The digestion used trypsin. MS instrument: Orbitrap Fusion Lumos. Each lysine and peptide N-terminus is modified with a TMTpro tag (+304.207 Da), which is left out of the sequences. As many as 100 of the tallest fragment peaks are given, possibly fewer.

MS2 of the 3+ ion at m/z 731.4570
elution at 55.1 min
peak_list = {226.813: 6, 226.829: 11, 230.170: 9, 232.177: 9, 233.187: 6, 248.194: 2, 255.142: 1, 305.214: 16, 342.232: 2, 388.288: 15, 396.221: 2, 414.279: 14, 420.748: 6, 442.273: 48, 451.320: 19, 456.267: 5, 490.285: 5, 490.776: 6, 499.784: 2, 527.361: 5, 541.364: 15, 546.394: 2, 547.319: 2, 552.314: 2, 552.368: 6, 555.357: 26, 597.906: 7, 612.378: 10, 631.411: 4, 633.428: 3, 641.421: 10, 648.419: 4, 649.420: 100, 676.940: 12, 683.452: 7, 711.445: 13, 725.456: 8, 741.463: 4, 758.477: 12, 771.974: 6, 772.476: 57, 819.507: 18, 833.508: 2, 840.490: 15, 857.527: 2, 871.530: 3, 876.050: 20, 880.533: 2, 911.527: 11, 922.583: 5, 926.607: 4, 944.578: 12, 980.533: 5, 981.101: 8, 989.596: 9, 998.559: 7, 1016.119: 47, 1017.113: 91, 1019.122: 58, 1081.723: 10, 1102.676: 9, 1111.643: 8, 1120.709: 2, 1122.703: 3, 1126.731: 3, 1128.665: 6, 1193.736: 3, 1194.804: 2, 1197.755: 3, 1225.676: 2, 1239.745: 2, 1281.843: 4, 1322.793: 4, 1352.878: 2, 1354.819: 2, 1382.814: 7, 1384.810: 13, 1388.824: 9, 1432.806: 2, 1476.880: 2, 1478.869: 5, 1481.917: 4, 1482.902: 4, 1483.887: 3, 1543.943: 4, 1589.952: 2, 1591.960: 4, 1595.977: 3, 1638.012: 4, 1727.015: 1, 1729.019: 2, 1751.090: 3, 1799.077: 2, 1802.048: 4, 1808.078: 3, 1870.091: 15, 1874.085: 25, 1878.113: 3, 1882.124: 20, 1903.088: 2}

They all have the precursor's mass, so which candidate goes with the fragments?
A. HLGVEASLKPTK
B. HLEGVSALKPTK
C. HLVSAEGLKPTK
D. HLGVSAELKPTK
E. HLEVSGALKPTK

Best fit: A
Matched b and y ions stand at 31 for A, 24 for B, 20 for C, 23 for D and 20 for E.

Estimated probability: 99%
Ions assigned: 305.21 = intact tag | 414.28 = a1 | 420.75 = b5^2 | 442.27 = b1 | 451.32 = y1 | 456.27 = b6^2 | 490.78 = b7-H2O^2 | 499.78 = b7^2 | 527.36 = a2 | 541.36 = y4^2 | 546.39 = int LK | 547.32 = b8-H2O^2 | 552.37 = y2 | 555.36 = b2 | 597.91 = y5^2 | 612.38 = b3 | 631.41 = y3-H2O | 633.43 = int SLK | 641.42 = y6^2 | 649.42 = y3 | 676.94 = y7^2 | 683.45 = a4 | 711.45 = b4 | 725.46 = prec-H2O^3 | 741.46 = y8^2 | 772.48 = b9^2 | 819.51 = y10^2 | 840.49 = b5 | 871.53 = b11^2 | 876.05 = y11^2 | 911.53 = b6 | 998.56 = b7 | 1081.72 = y4 | 1111.64 = b8 | 1194.80 = y5 | 1281.84 = y6 | 1352.88 = y7 | 1481.92 = y8 | 1543.94 = b9 | 1638.01 = y10 | 1751.09 = y11